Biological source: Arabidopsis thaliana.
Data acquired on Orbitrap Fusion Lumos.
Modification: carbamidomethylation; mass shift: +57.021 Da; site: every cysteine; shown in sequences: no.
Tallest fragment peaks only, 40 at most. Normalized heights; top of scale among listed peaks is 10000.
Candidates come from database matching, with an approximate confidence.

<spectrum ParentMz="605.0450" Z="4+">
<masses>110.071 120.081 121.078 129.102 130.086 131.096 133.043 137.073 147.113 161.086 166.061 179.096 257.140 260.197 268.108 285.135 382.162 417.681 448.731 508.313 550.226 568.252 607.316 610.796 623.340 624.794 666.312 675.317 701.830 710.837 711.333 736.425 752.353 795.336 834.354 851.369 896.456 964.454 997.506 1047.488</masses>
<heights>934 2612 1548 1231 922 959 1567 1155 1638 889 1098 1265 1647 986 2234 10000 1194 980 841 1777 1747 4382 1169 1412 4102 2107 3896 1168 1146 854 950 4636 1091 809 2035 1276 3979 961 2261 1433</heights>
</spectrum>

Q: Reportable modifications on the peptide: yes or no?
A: No.

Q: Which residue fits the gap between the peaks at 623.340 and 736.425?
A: Taking the difference yields 113.085, in agreement with leucine or isoleucine (L/I), residue mass 113.084.

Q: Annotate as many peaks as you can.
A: [(285.135, "b2"), (736.425, "y6"), (568.252, "b10++"), (623.340, "y5"), (896.456, "y7"), (666.312, "b12-H2O++"), (120.081, "immonium F"), (997.506, "y8"), (624.794, "b11++"), (834.354, "b7"), (508.313, "y4"), (550.226, "internal-PDEHA"), (257.140, "a2"), (147.113, "y1"), (133.043, "immonium C(cam)"), (129.102, "y1-H2O"), (382.162, "b6++"), (675.317, "b12++"), (701.830, "b13-H2O++"), (752.353, "b14-H2O++"), (260.197, "y2"), (417.681, "b7++"), (711.333, "b13++ 13C"), (110.071, "immonium H"), (130.086, "y1-NH3"), (710.837, "b13++"), (448.731, "y7++")]

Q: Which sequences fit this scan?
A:
- FHPDEHAPFGITATCLDTFIK (99%)